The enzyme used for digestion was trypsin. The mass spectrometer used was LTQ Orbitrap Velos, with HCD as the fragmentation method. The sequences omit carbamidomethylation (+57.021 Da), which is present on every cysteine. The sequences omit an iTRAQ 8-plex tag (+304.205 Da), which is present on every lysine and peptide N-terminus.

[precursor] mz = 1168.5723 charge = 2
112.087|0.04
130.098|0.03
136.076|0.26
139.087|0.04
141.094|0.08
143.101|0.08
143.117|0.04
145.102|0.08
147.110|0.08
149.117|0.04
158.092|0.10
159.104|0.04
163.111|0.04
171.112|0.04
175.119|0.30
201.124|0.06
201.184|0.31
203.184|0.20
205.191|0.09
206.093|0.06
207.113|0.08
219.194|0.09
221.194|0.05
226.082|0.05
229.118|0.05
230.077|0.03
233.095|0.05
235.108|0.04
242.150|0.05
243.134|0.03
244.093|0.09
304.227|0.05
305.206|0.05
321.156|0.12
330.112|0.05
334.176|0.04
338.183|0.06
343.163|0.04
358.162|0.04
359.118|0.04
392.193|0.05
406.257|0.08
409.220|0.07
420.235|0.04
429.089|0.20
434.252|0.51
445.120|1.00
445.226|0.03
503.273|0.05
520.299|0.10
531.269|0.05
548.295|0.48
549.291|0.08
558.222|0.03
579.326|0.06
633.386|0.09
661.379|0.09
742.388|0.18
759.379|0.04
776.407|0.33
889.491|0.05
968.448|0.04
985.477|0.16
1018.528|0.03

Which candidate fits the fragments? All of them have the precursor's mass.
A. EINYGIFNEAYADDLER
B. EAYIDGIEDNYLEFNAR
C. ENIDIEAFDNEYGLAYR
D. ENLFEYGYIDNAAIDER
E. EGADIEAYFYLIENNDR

(C)
Match counts for b and y ions: 3 for A, 2 for B, 12 for C, 4 for D and 2 for E.

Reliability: 0.99
Ions assigned:
R-NH3 immonium: 112.09
Y immonium: 136.08
int. GL-CO: 143.12
y1-NH3+: 158.09
int. GL: 171.11
y1+: 175.12
int. ID-CO: 201.12
int. AY-CO: 207.11
int. NE-H2O: 226.08
int. ID: 229.12
int. DN: 230.08
int. AY: 235.11
int. GLA: 242.15
int. IE: 243.13
int. NE: 244.09
y2-NH3+: 321.16
int. YGL: 334.18
y2+: 338.18
int. NID: 343.16
int. DIE: 358.16
int. DNE: 359.12
y3-NH3+: 392.19
a1+: 406.26
y3+: 409.22
b1+: 434.25
a2+: 520.30
b2-NH3+: 531.27
b2+: 548.30
b2+ M+1: 549.29
y5+: 579.33
a3+: 633.39
b3+: 661.38
y6+: 742.39
b4-NH3+: 759.38
b4+: 776.41
b5+: 889.49
y8-NH3+: 968.45
y8+: 985.48
b6+: 1018.53